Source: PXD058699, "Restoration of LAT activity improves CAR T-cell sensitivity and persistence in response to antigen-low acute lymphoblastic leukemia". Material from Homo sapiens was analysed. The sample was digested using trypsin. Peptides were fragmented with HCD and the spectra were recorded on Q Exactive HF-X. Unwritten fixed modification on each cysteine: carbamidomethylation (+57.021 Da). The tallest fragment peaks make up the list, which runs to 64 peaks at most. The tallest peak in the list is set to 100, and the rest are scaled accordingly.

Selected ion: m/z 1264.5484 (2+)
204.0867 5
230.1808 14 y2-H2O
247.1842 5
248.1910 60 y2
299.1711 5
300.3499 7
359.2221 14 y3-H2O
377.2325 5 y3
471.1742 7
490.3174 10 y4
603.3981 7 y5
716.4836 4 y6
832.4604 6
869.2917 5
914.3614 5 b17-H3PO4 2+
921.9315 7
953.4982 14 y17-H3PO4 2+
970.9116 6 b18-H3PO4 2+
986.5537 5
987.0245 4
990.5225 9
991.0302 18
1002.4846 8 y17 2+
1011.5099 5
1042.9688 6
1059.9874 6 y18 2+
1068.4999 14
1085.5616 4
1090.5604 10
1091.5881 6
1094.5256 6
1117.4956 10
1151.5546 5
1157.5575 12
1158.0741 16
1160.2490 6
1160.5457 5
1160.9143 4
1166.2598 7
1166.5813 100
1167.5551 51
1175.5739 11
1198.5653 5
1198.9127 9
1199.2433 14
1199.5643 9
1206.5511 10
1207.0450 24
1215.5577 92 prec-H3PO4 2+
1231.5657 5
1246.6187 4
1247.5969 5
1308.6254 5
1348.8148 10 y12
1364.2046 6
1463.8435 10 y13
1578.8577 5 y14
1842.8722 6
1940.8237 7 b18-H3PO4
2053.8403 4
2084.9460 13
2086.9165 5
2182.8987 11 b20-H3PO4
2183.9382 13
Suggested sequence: AGNS[Phospho]DS[Phospho]EEDDANGR[Label:13C(6)]VELILEPK[Label:2H(4)]
Probability correct: 99%
Modifications: phosphorylation on S4, phosphorylation on S6, a heavy SILAC label on R14 and a SILAC label on K22; Calculated mass: 2527.0762 Da; Explained intensity: 37%; Cleavages seen: 10 of 21; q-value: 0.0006; Measured neutral mass: 2527.082 Da; Order not shown by the fragments: A1-S4, S6-E8, A11-E16, P21-K22